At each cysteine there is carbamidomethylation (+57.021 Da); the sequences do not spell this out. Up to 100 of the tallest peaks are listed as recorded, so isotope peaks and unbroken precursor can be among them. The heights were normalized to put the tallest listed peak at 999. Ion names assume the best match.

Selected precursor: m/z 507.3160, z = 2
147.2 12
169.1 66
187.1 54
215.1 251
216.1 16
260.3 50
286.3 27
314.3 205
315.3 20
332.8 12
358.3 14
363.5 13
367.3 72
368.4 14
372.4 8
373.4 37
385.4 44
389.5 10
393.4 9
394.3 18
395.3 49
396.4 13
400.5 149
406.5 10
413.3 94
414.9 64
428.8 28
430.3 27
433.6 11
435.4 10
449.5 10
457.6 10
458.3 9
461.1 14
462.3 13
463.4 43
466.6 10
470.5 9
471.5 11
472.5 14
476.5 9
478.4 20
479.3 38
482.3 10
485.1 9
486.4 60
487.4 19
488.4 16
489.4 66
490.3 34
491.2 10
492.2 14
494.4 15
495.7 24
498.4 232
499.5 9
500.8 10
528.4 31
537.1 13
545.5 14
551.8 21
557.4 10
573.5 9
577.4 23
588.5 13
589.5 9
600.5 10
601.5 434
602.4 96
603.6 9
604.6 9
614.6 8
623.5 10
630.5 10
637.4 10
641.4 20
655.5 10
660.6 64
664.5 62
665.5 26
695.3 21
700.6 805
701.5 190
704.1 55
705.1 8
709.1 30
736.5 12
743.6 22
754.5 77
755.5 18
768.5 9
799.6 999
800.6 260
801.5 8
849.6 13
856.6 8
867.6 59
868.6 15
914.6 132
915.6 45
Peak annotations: y2 = 260.3, y3 = 373.4, y4 = 486.4, y5 = 601.5, y6 = 700.6, y7 = 799.6, y7++ = 400.5, y8 = 914.6, b2 = 215.1, b3 = 314.3, b4 = 413.3, b5 = 528.4, b7 = 754.5, b8 = 867.6, b4-H2O = 395.3, a2 = 187.1, a3 = 286.3, a4 = 385.4, p-H2O++ = 498.4, b4-H2O iso1 = 396.4, y4 iso1 = 487.4, y5 iso1 = 602.4, y6 iso1 = 701.5, b7 iso1 = 755.5, y7 iso1 = 800.6, b8 iso1 = 868.6, y8 iso1 = 915.6
Top candidate: VDVVDLLLK 0.99
Calculated monoisotopic mass: 1012.6168 Da
Bonds covered: 8 of 8
Protein match: Serine/threonine-protein phosphatase 6 regulatory ankyrin repeat subunit A (CGI_10012572, K1QNR3)
Location: 417-425
Taxon: Magallana gigas
Measured neutral mass: 1012.617 Da

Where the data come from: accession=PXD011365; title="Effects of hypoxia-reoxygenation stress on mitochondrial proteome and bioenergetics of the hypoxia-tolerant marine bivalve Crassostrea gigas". Derived from Magallana gigas. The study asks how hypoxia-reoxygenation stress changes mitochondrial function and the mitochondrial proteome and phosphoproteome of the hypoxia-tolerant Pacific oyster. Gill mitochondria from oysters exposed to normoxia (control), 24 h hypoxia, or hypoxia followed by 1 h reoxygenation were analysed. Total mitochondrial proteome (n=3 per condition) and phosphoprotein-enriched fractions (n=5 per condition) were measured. Sample conditions: material: gill mitochondria; extract: phosphoprotein-enriched mitochondrial proteins. The peptides come from proteins digested with trypsin. Fragmentation: CID. Fragment m/z values are accurate only to about 0.5.